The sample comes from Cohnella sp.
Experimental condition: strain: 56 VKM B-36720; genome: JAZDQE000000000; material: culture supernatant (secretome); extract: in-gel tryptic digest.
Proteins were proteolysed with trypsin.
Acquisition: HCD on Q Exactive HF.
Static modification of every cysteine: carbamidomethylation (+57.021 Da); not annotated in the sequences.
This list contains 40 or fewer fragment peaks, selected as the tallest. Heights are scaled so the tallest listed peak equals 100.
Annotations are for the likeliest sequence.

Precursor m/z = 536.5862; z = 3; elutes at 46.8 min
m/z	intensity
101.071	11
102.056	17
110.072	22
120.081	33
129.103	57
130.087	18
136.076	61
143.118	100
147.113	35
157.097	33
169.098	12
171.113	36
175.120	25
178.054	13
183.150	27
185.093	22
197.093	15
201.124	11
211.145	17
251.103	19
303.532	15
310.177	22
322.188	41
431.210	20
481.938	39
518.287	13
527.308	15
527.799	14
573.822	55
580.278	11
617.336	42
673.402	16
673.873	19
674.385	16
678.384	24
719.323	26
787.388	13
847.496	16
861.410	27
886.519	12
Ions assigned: 102.06 is immonium E; 110.07 is immonium H; 120.08 is immonium F; 129.10 is y1-H2O+; 130.09 is y1-NH3+; 136.08 is immonium Y; 143.12 is a2+; 147.11 is y1+; 171.11 is b2+; 310.18 is y2+; 580.28 is y9++; 719.32 is y11++
Likeliest peptide: GLDYYTHTAFEYK
Certainty: 90%
Intensity explained: 42%; Bond coverage: 4 of 12; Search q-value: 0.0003; Precursor neutral mass: 1606.737 Da